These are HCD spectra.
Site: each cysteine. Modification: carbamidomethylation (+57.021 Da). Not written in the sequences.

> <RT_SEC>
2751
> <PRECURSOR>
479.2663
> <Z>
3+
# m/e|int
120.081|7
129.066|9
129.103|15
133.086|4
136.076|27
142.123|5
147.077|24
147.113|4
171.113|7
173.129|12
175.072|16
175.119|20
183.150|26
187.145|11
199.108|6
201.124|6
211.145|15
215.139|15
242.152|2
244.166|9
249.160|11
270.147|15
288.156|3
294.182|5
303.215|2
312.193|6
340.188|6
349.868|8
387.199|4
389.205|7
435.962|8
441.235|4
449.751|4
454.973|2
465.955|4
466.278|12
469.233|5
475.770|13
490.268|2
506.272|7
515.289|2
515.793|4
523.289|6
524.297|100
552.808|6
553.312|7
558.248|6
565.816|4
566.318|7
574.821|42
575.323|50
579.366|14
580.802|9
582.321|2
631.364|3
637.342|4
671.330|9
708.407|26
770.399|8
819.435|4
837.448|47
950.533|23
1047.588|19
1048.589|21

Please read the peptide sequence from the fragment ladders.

The neutral mass of the precursor (m/z 479.2663, 3+) is 1434.777 Da.

y series read C-terminus first; origin at water plus a proton (19.018):
y1 175.119: +156.101 = R
y2 303.215: +128.096 = K
y3 466.278: +163.063 = Y
y4 579.366: +113.088 = L/I
y5 708.407: +129.041 = E
y6 837.448: +129.041 = E
y7 950.533: +113.085 = L/I
y8 1047.588: +97.055 = P
From the last y ion to the whole peptide (MH+): 388.20 = an unread stretch

For the b series, read from the N-terminus and start from a proton (1.007):
b2 175.072: +174.065 = possibly S + S
b3 288.156: +113.084 = L/I
b4 389.205: +101.049 = T

Reading, N- to C-terminus: [174.065]LTPLEELYKR (unresolved stretches are given as masses). Leu and Ile weigh the same, so both are written L.

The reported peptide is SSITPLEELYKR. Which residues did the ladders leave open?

SS accounts for the 174.065 gap (calc. 174.064).
Calculated mass 1434.772 Da; observed 1434.777 Da.

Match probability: 0.99
Annotated peaks: 175.119 -> y1, 303.215 -> y2, 466.278 -> y3, 579.366 -> y4, 708.407 -> y5, 837.448 -> y6, 950.533 -> y7, 475.770 -> y7 2+, 1047.588 -> y8, 524.297 -> y8 2+, 574.821 -> y9 2+, 631.364 -> y10 2+, 175.072 -> b2, 288.156 -> b3, 389.205 -> b4, 819.435 -> y6-H2O, 515.289 -> y8-H2O 2+, 565.816 -> y9-H2O 2+, 270.147 -> b3-H2O, 147.077 -> a2, 171.113 -> internal-TP-CO, 173.129 -> internal-SI-CO, 183.150 -> internal-PL-CO, 187.145 -> internal-IT-CO, 199.108 -> internal-TP, 201.124 -> internal-SI, 211.145 -> internal-PL, 215.139 -> internal-IT, 294.182 -> internal-ITP-H2O, 312.193 -> internal-ITP, 340.188 -> internal-PLE, 441.235 -> internal-TPLE, 469.233 -> internal-PLEE, 136.076 -> imm Y, 575.323 -> y9 2+ M+1, 1048.589 -> y8 M+1